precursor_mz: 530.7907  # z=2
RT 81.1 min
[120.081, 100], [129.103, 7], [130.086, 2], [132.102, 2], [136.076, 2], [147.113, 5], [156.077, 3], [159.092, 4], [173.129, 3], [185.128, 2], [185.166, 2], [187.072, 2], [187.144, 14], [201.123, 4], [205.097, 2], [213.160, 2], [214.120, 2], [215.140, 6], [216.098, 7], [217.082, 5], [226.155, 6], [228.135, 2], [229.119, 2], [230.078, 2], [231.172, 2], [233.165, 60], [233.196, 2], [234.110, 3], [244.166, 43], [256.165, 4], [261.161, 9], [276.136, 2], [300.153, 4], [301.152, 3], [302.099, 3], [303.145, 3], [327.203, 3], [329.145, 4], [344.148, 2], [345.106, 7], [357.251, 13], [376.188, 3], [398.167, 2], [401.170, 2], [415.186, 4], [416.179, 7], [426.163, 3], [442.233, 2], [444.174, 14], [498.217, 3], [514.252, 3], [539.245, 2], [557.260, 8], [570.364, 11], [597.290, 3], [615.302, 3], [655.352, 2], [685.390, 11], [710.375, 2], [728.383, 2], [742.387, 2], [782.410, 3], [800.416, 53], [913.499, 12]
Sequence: FLDN(+0.98)GGVLPK
Match confidence: 99%
Alternative assignments: none
Mods: deamidation on N4
Chemical formula: C49H77N11O15
Monoisotopic mass: 1059.5601 Da
Precursor error: +6.4 ppm
Explained intensity: 73%
Stretches of unproven order: G5-V7
Explained peaks: 147.11 is y1 | 244.17 is y2 | 357.25 is y3 | 570.36 is y6 | 685.39 is y7 | 800.42 is y8 | 913.50 is y9 | 261.16 is b2 | 376.19 is b3 | 129.10 is y1-H2O | 130.09 is y1-NH3 | 226.16 is y2-H2O | 782.41 is y8-H2O | 233.17 is a2 | 185.17 is VL-CO internal | 201.12 is LD-CO internal | 213.16 is VL internal | 214.12 is GGV internal | 229.12 is LD internal | 230.08 is N(+0.98)GG internal | 327.20 is GGVL internal | 329.15 is N(+0.98)GGV internal | 344.15 is LDN(+0.98) internal | 345.11 is DN(+0.98)GG internal | 401.17 is LDN(+0.98)G internal | 120.08 is imm. F

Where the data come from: Sample species: Danio rerio. Conditions of this sample: material: gut; genotype: wild type. Enzyme used for proteolysis: trypsin. The fragmentation method was HCD, and the measurements were made on Orbitrap Exploris 480.